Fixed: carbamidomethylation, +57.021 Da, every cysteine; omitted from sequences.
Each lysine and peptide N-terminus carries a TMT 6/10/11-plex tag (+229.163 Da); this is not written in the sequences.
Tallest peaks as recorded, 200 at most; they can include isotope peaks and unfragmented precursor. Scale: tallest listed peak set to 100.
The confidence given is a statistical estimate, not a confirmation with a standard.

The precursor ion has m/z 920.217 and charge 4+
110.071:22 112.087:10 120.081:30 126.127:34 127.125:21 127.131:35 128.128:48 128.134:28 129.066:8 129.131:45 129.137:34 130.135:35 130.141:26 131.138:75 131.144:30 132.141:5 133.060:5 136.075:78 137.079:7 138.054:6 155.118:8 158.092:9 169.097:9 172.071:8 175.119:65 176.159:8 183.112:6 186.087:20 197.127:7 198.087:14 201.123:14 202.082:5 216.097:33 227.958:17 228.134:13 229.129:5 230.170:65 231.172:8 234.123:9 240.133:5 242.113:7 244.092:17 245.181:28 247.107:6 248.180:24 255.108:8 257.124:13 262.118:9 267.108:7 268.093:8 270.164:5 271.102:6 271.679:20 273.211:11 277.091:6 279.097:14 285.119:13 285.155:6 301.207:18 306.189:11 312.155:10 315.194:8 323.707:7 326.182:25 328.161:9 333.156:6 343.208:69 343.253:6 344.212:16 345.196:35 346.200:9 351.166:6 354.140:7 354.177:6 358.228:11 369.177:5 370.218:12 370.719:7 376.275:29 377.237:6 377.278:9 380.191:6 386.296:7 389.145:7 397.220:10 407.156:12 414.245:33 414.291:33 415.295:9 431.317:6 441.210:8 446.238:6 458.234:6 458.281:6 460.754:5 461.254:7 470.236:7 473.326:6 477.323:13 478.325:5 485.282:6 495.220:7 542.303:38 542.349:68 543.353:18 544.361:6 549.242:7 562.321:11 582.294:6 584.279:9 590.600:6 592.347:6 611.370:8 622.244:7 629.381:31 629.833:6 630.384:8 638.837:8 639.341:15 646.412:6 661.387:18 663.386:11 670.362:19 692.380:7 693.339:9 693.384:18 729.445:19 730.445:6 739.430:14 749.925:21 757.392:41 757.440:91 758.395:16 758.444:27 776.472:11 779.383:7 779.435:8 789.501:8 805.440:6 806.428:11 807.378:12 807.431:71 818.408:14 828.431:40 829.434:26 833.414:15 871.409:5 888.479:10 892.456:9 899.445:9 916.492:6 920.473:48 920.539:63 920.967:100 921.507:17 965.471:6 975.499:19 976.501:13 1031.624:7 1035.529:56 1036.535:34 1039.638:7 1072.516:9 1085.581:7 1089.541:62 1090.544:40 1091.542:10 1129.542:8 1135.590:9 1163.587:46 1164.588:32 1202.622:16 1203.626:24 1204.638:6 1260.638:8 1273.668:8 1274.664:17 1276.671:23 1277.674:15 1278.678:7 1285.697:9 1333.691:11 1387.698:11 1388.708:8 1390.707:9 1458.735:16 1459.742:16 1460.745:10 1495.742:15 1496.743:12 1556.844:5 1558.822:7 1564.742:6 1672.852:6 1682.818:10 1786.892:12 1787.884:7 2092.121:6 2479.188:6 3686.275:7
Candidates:
  AIQSQYDQLGGSSQSINGGVANAINFASQGAAPAR - firm, 99%
Modifications: only the fixed ones | Formula: C153[13C]4H250N47[15N]O54 | Explained intensity: 63% | Backbone bonds with an ion: 24 of 34 | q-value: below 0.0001 | Protein match: RE17678p (TwdlP, Q9VBE1) | Position in protein: 164-198 | Measured neutral mass: 3676.839 Da
Peak identities: R-NH3 immonium 112.087; F immonium 120.081; reporter 126.127; reporter 127.125; reporter 127.131; reporter 128.128; reporter 128.134; internal-GA 129.066; reporter 129.131; reporter 129.137; reporter 130.135; reporter 130.141; reporter 131.138; reporter 131.144; reporter iso1 132.141; Y immonium 136.075; Y immonium iso1 137.079; y1-NH3 158.092; internal-AP 169.097; internal-NG 172.071; y1 175.119; internal-SI-H2O 183.112; internal-AN 186.087; internal-QS-H2O 198.087; internal-SI 201.123; internal-GGS 202.082; internal-QS 216.097; internal-IN 228.134; y2-NH3 229.129; tag ion 230.170; tag ion iso1 231.172; internal-NF-CO 234.123; internal-AAP 240.133; internal-DQ 244.092; internal-ANA 257.124; internal-NF 262.118; a1 273.211; internal-YD 279.097; internal-ING 285.155; b1 301.207; y3-NH3 326.182; internal-NGGV 328.161; internal-NFA 333.156; y3 343.208; y3 iso1 344.212; a2 386.296; y4-NH3 397.220; internal-QYD 407.156; y4 414.245; b2 414.291; b2 iso1 415.295; internal-AINF 446.238; y5 485.282; y6 542.303; b3 542.349; b3 iso1 543.353; b3 iso2 544.361; b4-H2O 611.370; b4 629.381; b4 iso1 630.384; y7 670.362; a5 729.445; a5 iso1 730.445; b5-H2O 739.430; y8 757.392; b5 757.440; y8 iso1 758.395; b5 iso1 758.444; y9 828.431; y9 iso1 829.434; y10 975.499; y10 iso1 976.501; b7 1035.529; b7 iso1 1036.535; y11-NH3 1072.516; y11 1089.541; y11 iso1 1090.544; y11 iso2 1091.542; a8 1135.590; b8 1163.587; b8 iso1 1164.588; y12 1202.622; y12 iso1 1203.626; y12 iso2 1204.638; y13 1273.668; b9 1276.671; b9 iso1 1277.674; b9 iso2 1278.678; b10 1333.691; y14 1387.698; y14 iso1 1388.708; b11 1390.707; y15 1458.735; b12-H2O 1459.742; b12-H2O iso1 1460.745

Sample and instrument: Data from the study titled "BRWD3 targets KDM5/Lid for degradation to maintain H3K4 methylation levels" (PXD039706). Taxon: Drosophila melanogaster. Sample details: material: embryos; time: 18-24 h after egg laying; extract: anti-HA immunoprecipitation; mixed conditions: BRWD3-HA IP and Oregon-R control IP, 3 replicates each. Enzyme: trypsin. Spectra were acquired by HCD fragmentation; the instrument was Orbitrap Fusion.